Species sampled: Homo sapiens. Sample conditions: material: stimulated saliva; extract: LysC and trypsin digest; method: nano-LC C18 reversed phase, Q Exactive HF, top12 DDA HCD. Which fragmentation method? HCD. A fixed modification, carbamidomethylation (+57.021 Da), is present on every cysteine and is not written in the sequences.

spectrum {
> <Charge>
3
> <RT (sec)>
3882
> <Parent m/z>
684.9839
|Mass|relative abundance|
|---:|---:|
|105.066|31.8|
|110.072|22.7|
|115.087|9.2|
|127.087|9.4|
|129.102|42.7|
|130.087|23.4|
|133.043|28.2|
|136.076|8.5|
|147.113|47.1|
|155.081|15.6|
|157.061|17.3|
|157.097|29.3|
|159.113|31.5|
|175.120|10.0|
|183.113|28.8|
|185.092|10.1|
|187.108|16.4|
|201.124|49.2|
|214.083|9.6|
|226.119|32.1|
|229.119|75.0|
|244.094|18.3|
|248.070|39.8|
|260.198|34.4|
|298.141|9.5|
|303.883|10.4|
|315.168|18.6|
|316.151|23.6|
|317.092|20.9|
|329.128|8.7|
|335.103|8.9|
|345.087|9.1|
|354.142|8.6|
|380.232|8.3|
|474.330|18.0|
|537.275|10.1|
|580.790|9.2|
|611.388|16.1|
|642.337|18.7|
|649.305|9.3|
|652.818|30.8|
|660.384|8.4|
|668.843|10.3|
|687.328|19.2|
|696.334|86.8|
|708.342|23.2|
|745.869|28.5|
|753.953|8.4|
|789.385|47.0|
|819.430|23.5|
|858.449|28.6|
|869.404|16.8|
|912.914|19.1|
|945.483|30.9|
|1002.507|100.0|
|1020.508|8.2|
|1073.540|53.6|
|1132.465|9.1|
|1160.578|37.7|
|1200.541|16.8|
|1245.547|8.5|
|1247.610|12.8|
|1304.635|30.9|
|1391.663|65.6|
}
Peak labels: 147.113 = y1; 260.198 = y2; 474.330 = y4; 611.388 = y5; 858.449 = y7; 945.483 = y8; 1002.507 = y9; 1073.540 = y10; 537.275 = y10++; 1160.578 = y11; 580.790 = y11++; 1247.610 = y12; 1304.635 = y13; 652.818 = y13++; 1391.663 = y14; 696.334 = y14++; 745.869 = y15++; 789.385 = y16++; 869.404 = y17++; 912.914 = y18++; 229.119 = b2; 316.151 = b3; 129.102 = y1-H2O; 130.087 = y1-NH3; 687.328 = y14-H2O++; 298.141 = b3-H2O; 201.124 = a2; 159.113 = SV-CO internal; 187.108 = SV internal; 248.070 = SC internal; 317.092 = SCS-H2O internal; 335.103 = SCS internal; 110.072 = Imm-H; 133.043 = Imm-C(cam)
Sequence: LDSCSVSGSSAGSSCHTILK (confidence 0.99)
Modifications: only the fixed ones
Formula: C81H137N25O33S2
Matched intensity: 72%
Bond coverage: 16 of 19
Protein: Keratin, type II cytoskeletal 78 (KRT78, Q8N1N4)
Species: Homo sapiens
Observed mass: 2051.930 Da
Stretches of unproven order: L1-D2, S14-C15, T17-I18